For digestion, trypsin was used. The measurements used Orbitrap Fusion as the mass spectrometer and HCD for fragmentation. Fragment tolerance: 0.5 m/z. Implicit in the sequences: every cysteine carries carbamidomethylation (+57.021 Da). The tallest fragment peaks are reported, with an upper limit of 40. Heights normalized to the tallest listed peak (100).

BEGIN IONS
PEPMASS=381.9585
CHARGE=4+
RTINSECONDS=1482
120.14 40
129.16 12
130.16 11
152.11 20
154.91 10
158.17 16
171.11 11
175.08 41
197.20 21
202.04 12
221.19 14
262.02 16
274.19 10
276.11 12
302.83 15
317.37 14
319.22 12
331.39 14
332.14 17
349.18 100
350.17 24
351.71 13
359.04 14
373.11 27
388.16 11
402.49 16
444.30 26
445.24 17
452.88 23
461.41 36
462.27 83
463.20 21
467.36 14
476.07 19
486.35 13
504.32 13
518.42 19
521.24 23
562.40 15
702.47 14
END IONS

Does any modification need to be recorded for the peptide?
No modification to report.

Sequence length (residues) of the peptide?
13 residues long.

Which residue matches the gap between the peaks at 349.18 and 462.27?
Subtraction gives 113.09, which matches the residue mass of leucine or isoleucine (L/I) (113.08).

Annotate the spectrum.
120.14 immonium F; 175.08 y(1); 202.04 b(2); 262.02 y(2); 332.14 y(3)-NH3; 349.18 y(3); 350.17 y(3) isotope; 351.71 b(6)++; 402.49 b(7)++; 444.30 y(4)-H2O; 462.27 y(4); 463.20 y(4) isotope; 476.07 b(8)++; 486.35 b(4); 702.47 b(6)

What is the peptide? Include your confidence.
SNKRTDTFILSSR
Probability correct: 0.99

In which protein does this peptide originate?
Large ribosomal subunit protein uL2 (rplB, A9W4Q4), residues 261 to 273.

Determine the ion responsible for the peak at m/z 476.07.
Peak at m/z 476.07, assigned b(8)++: the first 8 residues (SNKRTDTF), charge 2+.

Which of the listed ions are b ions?
b2, b4, b6, b7 and b8.

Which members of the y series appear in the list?
y1, y2, y3 and y4.